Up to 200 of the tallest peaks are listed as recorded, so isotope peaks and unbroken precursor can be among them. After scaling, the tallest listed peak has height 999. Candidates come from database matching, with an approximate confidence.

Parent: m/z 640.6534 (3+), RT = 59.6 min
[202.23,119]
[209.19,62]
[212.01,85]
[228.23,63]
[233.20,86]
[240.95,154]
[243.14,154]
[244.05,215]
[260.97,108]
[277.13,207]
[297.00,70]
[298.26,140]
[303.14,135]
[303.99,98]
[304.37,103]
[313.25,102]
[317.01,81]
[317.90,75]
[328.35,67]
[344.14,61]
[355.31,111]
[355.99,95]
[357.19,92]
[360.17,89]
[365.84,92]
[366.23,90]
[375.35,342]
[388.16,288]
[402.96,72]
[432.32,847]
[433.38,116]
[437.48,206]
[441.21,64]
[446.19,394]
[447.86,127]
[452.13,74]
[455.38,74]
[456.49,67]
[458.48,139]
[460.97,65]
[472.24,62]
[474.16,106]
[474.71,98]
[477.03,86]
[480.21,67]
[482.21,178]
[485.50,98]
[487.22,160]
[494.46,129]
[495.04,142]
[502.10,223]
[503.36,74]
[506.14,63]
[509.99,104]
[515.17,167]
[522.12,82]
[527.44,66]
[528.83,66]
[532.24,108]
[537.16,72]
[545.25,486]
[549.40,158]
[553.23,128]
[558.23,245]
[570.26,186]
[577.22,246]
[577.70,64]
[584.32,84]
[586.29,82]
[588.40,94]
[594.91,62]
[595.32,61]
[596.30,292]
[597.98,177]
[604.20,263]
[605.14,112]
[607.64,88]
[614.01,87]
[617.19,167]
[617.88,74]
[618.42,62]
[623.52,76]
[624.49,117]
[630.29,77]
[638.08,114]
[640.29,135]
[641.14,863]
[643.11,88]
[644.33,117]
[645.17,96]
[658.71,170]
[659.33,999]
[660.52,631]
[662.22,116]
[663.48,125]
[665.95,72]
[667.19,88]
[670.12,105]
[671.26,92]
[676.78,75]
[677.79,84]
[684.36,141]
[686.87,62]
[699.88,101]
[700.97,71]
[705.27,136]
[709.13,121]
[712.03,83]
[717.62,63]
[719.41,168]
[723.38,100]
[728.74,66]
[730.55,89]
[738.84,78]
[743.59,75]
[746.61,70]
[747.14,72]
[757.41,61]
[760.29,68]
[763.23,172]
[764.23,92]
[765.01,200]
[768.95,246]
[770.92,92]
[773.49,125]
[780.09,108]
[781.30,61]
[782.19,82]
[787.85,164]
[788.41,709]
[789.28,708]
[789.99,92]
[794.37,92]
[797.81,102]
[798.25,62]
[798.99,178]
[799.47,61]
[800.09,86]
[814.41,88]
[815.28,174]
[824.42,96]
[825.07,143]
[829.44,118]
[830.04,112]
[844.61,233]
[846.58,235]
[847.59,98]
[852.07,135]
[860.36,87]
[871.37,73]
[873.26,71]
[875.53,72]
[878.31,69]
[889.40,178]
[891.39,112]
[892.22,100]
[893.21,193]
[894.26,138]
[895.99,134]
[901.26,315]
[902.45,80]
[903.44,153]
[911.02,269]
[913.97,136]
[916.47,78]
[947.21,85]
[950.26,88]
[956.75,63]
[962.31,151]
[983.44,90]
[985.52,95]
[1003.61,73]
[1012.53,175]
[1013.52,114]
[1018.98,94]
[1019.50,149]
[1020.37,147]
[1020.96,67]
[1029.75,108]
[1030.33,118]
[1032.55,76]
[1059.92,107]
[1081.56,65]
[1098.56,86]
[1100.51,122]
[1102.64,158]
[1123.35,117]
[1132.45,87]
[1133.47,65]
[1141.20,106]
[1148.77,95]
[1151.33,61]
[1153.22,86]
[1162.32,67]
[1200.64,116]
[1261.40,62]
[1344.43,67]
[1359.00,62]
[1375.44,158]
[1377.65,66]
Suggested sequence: NKEDFEQQLENIGSIR (99%)
Modified residues: none; Calculated monoisotopic mass: 1918.9385 Da; Mass error: -0.1 ppm; Share of listed intensity explained: 21%; Bonds covered: 11 of 15; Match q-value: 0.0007; Order not shown by the fragments: E3-D4, F5-E6, S14-R16
Assigned peaks: 243.14 b2, 344.14 a3, 375.35 y3, 432.32 y4, 433.38 y4 isotope, 446.19 b7^2, 487.22 b4, 545.25 y5, 659.33 y6, 763.23 b6, 764.23 b6 isotope, 773.49 b13^2, 788.41 y7, 891.39 b7, 901.26 y8, 902.45 y8 isotope, 903.44 y15^2, 1019.50 b8, 1132.45 b9, 1133.47 b9 isotope, 1261.40 b10, 1375.44 b11

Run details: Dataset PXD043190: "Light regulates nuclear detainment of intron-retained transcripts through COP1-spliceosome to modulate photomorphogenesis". Sample source (organism): Arabidopsis thaliana. The study asks how light and the E3 ligase COP1 control intron retention and nuclear detainment of intron-retained transcripts through the spliceosome during Arabidopsis seedling photomorphogenesis. For this proteomics part, tagged dominant cop1-6 suppressor proteins (DCS1–DCS6) were immunoprecipitated from overexpression lines, and co-purified proteins were identified to define the DCS interactomes and their links to the spliceosome. The sample: genotype: DCS6 overexpression (YFP tag); treatment: immunoprecipitation bait DCS6 (YFP tag). The digesting enzyme was trypsin. MS instrument: Orbitrap Fusion | fragmentation: HCD. Low-resolution MS/MS; allow 0.5 m/z on fragment masses.